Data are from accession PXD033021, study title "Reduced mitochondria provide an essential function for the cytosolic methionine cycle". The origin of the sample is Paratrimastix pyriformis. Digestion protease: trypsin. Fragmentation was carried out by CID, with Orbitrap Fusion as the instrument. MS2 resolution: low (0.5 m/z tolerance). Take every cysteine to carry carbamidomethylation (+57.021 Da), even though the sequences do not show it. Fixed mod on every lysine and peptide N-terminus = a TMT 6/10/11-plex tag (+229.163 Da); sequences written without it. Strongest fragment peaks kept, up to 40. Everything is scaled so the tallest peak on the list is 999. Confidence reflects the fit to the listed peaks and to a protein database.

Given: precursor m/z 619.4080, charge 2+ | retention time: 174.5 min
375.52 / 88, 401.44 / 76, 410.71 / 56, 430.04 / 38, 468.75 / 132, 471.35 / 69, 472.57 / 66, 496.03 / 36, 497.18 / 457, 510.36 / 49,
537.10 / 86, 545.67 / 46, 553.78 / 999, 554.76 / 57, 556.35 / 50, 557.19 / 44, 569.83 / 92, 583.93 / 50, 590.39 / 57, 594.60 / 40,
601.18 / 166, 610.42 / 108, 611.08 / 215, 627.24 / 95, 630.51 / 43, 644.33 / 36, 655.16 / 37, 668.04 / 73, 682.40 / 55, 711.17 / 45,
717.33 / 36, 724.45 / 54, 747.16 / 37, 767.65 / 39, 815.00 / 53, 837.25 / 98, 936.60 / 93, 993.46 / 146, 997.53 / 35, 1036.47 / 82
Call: AGVVAPLVGLL [more likely than not] or AGVVAPIVGLL [less likely] or AGVVAPLVGLI [less likely]
Leucine and isoleucine cannot be told apart here.
Assignments for the first candidate:
375.52 / 88 ?, 401.44 / 76 ?, 410.71 / 56 ?, 430.04 / 38 ?, 468.75 / 132 ?, 471.35 / 69 ?, 472.57 / 66 ?, 496.03 / 36 ?, 497.18 / 457 ?, 510.36 / 49 ?,
537.10 / 86 ?, 545.67 / 46 ?, 553.78 / 999 ?, 554.76 / 57 ?, 556.35 / 50 b4, 557.19 / 44 ?, 569.83 / 92 ?, 583.93 / 50 ?, 590.39 / 57 ?, 594.60 / 40 ?,
601.18 / 166 ?, 610.42 / 108 precursor-H2O++, 611.08 / 215 ?, 627.24 / 95 b5, 630.51 / 43 ?, 644.33 / 36 ?, 655.16 / 37 ?, 668.04 / 73 ?, 682.40 / 55 y7, 711.17 / 45 ?,
717.33 / 36 ?, 724.45 / 54 b6, 747.16 / 37 ?, 767.65 / 39 ?, 815.00 / 53 ?, 837.25 / 98 b7, 936.60 / 93 b8, 993.46 / 146 b9, 997.53 / 35 ?, 1036.47 / 82 ?